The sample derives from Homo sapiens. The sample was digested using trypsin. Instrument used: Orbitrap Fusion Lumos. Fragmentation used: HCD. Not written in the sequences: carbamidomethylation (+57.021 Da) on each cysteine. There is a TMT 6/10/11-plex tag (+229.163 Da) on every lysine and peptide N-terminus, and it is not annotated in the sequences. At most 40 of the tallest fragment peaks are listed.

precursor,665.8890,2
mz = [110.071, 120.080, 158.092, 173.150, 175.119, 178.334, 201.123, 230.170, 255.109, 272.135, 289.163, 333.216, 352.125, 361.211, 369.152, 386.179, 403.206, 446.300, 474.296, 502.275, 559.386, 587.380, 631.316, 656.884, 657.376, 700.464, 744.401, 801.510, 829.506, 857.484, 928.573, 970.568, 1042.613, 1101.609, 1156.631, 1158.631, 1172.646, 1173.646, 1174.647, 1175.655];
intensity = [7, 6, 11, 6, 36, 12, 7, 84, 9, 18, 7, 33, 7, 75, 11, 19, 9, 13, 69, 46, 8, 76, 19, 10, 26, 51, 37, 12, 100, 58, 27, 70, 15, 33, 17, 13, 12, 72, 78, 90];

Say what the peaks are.
y1 175.119
y2 289.163
y3 403.206
y4 502.275
y5 631.316
y6 744.401
y7 857.484
y8 970.568
b1 361.211
b2 474.296
b3 587.380
b4 700.464
b5 829.506
b6 928.573
b7 1042.613
y1-NH3 158.092
y2-NH3 272.135
y3-NH3 386.179
a1 333.216
a2 446.300
a3 559.386
a5 801.510
precursor-H2O++ 656.884
precursor-NH3++ 657.376
cleaved tag 230.170

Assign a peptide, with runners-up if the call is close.
MILLEVNNR, 0.99

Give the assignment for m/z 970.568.
m/z 970.568 is due to y8, that is, the last 8 residues (ILLEVNNR), charge 1+.

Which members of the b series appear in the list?
b1, b2, b3, b4, b5, b6 and b7.

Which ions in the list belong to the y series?
y1, y2, y3, y4, y5, y6, y7 and y8.